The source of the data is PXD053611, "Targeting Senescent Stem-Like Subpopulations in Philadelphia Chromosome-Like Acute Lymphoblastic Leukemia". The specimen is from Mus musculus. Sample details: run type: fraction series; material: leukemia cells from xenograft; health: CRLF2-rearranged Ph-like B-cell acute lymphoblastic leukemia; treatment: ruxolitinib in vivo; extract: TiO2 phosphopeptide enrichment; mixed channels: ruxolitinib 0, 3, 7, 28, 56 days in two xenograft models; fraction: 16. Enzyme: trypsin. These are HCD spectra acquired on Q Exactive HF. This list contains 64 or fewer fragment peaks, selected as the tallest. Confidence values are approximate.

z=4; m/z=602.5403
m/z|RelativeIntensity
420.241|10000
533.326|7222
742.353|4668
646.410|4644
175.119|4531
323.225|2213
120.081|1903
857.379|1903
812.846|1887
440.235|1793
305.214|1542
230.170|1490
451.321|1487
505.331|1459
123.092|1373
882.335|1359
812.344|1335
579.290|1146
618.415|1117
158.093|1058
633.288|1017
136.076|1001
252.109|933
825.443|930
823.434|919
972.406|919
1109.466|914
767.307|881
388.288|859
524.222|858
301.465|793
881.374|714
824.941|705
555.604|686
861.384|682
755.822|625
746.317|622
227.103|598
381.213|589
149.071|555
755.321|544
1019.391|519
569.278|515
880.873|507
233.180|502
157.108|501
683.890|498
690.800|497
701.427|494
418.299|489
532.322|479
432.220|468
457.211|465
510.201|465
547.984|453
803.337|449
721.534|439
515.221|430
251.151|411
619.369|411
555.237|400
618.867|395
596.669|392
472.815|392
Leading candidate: [TMTpro]-DLLHNEDRHDDYFQER picked at isotope +1 (0.90)
PTMs: a TMTpro tag on the N-terminus; Monoisotopic mass: 2405.1321 Da; Measured neutral mass: 2406.132 Da (M+1 peak); Stretches of unproven order: Q14-E15
Peak identities: 175.119 is y1, 432.220 is y3, 579.290 is y4, 742.353 is y5, 857.379 is y6, 972.406 is y7, 1109.466 is y8, 555.237 is y8++, 633.288 is y9++, 690.800 is y10++, 755.321 is y11++, 812.344 is y12++, 880.873 is y13++, 420.241 is b1, 533.326 is b2, 646.410 is b3, 555.604 is b11+++, 157.108 is y1-H2O, 158.093 is y1-NH3, 746.317 is y11-H2O++, 803.337 is y12-H2O++, 505.331 is a2, 618.415 is a3, 251.151 is internal LH, 252.109 is internal HN, 515.221 is internal NEDR, 524.222 is internal DRHD, 120.081 is imm F, 136.076 is imm Y, 305.214 is cleaved tag, 755.822 is y11++ isotope, 812.846 is y12++ isotope, 881.374 is y13++ isotope